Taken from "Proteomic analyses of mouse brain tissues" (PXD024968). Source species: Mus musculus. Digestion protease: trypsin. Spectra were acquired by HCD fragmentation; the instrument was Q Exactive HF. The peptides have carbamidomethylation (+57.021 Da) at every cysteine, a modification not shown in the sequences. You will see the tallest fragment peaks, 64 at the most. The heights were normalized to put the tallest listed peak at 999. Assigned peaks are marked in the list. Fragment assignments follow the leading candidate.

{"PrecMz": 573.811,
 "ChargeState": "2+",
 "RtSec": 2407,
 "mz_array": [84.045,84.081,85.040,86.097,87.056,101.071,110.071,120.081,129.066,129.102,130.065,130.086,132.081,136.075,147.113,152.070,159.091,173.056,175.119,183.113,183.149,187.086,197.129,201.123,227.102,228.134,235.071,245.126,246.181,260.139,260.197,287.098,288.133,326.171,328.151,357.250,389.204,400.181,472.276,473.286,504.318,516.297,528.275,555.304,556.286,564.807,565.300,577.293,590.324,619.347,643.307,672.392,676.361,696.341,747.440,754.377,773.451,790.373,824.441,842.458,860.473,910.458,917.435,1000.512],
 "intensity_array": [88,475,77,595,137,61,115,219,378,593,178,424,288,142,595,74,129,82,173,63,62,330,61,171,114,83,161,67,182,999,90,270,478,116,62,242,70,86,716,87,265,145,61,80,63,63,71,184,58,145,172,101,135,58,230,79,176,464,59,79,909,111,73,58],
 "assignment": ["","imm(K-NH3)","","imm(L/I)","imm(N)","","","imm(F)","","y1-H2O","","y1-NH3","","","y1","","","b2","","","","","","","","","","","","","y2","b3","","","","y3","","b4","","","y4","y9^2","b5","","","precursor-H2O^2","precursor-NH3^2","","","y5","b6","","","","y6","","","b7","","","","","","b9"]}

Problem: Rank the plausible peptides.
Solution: DGNLKDFPIK, probability 99%